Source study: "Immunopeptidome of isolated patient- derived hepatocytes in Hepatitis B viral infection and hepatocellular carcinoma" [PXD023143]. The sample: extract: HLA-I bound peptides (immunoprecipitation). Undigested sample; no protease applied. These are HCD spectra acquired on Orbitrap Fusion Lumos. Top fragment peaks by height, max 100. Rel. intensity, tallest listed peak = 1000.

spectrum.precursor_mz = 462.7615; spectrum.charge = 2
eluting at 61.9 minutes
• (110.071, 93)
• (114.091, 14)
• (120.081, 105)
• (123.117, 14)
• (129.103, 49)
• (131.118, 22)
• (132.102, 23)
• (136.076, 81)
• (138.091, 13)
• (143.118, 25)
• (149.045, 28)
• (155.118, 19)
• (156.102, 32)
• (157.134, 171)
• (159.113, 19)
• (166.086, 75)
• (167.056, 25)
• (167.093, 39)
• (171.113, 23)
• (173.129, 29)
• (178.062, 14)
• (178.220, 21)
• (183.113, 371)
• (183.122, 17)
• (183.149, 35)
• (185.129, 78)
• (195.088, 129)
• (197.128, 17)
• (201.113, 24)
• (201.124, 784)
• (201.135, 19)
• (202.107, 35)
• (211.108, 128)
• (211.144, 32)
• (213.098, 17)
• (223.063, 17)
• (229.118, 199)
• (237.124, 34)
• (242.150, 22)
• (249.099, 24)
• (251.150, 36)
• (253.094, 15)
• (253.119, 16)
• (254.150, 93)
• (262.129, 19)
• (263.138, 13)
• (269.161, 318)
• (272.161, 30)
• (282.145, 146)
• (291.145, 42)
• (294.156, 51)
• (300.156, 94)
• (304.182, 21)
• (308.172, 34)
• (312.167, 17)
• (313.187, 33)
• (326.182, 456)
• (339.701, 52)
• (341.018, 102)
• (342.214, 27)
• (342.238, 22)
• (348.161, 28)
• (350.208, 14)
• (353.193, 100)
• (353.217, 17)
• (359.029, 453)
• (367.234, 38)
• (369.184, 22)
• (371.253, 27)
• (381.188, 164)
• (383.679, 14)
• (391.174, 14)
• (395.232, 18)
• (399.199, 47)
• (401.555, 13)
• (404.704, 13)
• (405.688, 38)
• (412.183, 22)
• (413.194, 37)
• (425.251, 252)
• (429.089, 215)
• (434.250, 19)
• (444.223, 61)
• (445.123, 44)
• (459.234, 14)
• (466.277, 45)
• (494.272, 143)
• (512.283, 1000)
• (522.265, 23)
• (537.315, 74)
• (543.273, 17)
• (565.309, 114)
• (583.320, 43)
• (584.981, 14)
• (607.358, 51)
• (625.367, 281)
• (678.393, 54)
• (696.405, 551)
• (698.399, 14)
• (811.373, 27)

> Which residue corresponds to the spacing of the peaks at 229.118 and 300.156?
That is a gap of 71.038, so it matches alanine (A) (residue mass 71.037).

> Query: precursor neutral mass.
From (m/z − 1.00728) × 2 we get 923.508 Da.

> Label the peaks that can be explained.
512.283 (y5+); 201.124 (a2+); 696.405 (y7+); 326.182 (y3+); 269.161 (y2+); 625.367 (y6+); 425.251 (y4+); 229.118 (b2+); 157.134 (int. AL-CO); 381.188 (int. SVGH); 282.145 (b3-H2O+); 494.272 (y5-H2O+); 195.088 (int. GH); 211.108 (b2-H2O+); 300.156 (b3+); 110.071 (imm. H); 185.129 (int. AL); 678.393 (y7-H2O+); 339.701 (y7-H2O++); 294.156 (int. VGH); 607.358 (y6-H2O+); 167.093 (int. GH-CO); 251.150 (y2-H2O+); 308.172 (y3-H2O+); 313.187 (y6++); 272.161 (a3+); 143.118 (int. VA-CO); 171.113 (int. VA); 132.102 (y1+); 304.182 (y6-H2O++); 395.232 (b4-H2O+); 114.091 (y1-H2O+)

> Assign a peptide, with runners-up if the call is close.
EVALSVGHL [0.99]

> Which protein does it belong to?
Amyloid protein-binding protein 2 (APPBP2, Q92624), residues 469 to 477.

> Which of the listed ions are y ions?
y1, y2, y3, y4, y5, y6 and y7.

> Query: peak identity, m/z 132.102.
Ion y1+ is the peak at m/z 132.102: the last residue (L), charge 1+.

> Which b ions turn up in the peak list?
b2 and b3.